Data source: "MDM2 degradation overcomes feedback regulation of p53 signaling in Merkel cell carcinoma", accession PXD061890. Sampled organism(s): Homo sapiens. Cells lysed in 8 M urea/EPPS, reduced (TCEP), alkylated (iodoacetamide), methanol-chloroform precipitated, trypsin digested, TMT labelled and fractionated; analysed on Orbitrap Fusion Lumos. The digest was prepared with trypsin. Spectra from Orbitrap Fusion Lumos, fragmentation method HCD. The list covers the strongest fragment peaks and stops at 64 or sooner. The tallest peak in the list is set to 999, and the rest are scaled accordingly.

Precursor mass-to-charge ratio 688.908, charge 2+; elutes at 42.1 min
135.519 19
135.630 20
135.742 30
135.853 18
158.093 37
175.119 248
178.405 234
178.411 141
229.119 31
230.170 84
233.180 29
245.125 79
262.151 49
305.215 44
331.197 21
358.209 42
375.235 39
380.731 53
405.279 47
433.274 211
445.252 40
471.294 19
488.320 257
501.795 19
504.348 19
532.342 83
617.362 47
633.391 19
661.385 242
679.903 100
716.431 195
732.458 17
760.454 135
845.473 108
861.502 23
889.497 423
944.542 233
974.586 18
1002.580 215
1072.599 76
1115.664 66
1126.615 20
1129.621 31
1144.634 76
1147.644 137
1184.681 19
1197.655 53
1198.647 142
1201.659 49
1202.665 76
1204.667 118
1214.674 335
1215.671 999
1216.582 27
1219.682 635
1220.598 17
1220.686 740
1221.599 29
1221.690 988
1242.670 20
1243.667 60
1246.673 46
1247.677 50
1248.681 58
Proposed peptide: (tmtpro)-QVEVELLSR
Estimated probability: 99%
Modifications: a TMTpro tag on the N-terminus | Formula: C54[13C]7H106N14[15N]2O19 | Backbone bonds with an ion: 8 of 8 | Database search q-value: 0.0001 | Observed mass: 1375.801 Da | Order taken from the database: none
Interpreted peaks: 158.093 is y1-NH3, 175.119 is y1, 245.125 is y2-NH3, 262.151 is y2, 305.215 is whole tag, 358.209 is y3-NH3, 375.235 is y3, 405.279 is a1, 433.274 is b1, 471.294 is y4-NH3, 488.320 is y4, 504.348 is a2, 532.342 is b2, 617.362 is y5, 633.391 is a3, 661.385 is b3, 679.903 is precursor-H2O(2+), 716.431 is y6, 732.458 is a4, 760.454 is b4, 845.473 is y7, 861.502 is a5, 889.497 is b5, 944.542 is y8, 974.586 is a6, 1002.580 is b6, 1115.664 is b7, 1184.681 is b8-H2O